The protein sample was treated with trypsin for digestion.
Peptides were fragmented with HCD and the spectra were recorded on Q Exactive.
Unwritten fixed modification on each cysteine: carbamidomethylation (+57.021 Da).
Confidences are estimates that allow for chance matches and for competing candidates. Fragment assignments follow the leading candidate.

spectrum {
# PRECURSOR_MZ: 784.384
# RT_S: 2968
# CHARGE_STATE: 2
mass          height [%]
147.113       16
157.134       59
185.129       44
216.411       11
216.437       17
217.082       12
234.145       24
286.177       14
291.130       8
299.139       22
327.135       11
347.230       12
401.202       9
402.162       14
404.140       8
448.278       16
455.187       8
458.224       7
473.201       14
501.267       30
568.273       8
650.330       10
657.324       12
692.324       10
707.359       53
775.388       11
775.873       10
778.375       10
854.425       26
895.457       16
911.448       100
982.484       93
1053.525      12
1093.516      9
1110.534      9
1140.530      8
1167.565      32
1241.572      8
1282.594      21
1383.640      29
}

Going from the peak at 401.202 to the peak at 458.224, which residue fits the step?
Measured gap 57.022 versus residue mass 57.021: a match to glycine (G).

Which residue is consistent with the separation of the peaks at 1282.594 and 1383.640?
That is a gap of 101.046, so it matches threonine (T) (residue mass 101.048).

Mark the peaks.
147.11 y1
157.13 a2
185.13 b2
217.08 int TD
234.15 y2
286.18 b3
347.23 y3
401.20 b4
402.16 int TDGQ
448.28 y4
458.22 b5
568.27 b6-H2O
650.33 y6
657.32 b7
692.32 y14^2+
707.36 y7
775.87 p-NH3^2+
854.43 y8
911.45 y9
982.48 y10
1093.52 y11-NH3
1110.53 y11
1167.57 y12
1282.59 y13
1383.64 y14

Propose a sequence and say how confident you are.
#1 AITDGQAGFGSDTLSK (prob. 0.99)

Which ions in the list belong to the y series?
y1, y2, y3, y4, y6, y7, y8, y9, y10, y11, y12, y13 and y14.

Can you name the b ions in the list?
b2, b3, b4, b5 and b7.